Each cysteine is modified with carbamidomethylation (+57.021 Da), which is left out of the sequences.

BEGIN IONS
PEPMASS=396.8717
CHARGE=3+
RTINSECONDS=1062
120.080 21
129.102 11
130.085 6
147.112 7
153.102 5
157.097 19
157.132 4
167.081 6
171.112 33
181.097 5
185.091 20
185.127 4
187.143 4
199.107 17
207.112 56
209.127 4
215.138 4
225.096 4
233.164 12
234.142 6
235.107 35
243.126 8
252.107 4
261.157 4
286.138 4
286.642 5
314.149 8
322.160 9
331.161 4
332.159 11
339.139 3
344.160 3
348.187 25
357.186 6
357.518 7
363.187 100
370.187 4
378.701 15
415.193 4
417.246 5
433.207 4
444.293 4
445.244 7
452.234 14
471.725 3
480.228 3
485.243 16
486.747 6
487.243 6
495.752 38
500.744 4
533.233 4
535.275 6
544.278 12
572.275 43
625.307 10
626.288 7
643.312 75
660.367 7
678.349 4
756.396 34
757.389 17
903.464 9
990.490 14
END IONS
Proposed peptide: TPSFIASHNSK
Conf.: secure
Other candidates: none found
Modified residues: none | Formula: C52H81N15O17 | Calculated monoisotopic mass: 1187.5935 Da | Error: -0.2 ppm | Bond coverage: 10 of 10 | From protein: RING-type domain-containing protein (CELE_R74.8, O45722) | Protein positions: 346-356 | Precursor neutral mass: 1187.593 Da
Matched peaks: y1 (147.112); y2 (234.142); y3 (348.187); y4 (485.243); y4^2 (243.126); y5 (572.275); y5^2 (286.642); y6 (643.312); y6^2 (322.160); y7 (756.396); y7^2 (378.701); y8 (903.464); y8^2 (452.234); y9 (990.490); y9^2 (495.752); y10^2 (544.278); y10^3 (363.187); b2 (199.107); b3 (286.138); b4 (433.207); y1-18 (129.102); y1-17 (130.085); y3-17 (331.161); y6-18 (625.307); y6-17 (626.288); y7-17^2 (370.187); y9-18^2 (486.747); y10-18^2 (535.275); b2-18 (181.097); b4-18 (415.193); a2 (171.112); internal-PS-28 (157.097); internal-IA-28 (157.132); internal-PS-18 (167.081); internal-PS (185.091); internal-IA (185.127); internal-SF-28 (207.112); internal-SH (225.096); internal-FI-28 (233.164); internal-SF (235.107); internal-HN (252.107); internal-FI (261.157); internal-PSF-18 (314.149); internal-PSF (332.159); internal-SHN (339.139); internal-PSFI (445.244); imm. F (120.080)

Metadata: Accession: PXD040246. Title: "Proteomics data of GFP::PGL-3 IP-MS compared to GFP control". Source organism: Caenorhabditis elegans. Recorded for this sample: material: embryos; treatment: heat stress (26 °C); extract: GFP-Trap immunoprecipitation. The digest was prepared with trypsin. Acquisition: HCD on Orbitrap Exploris 480.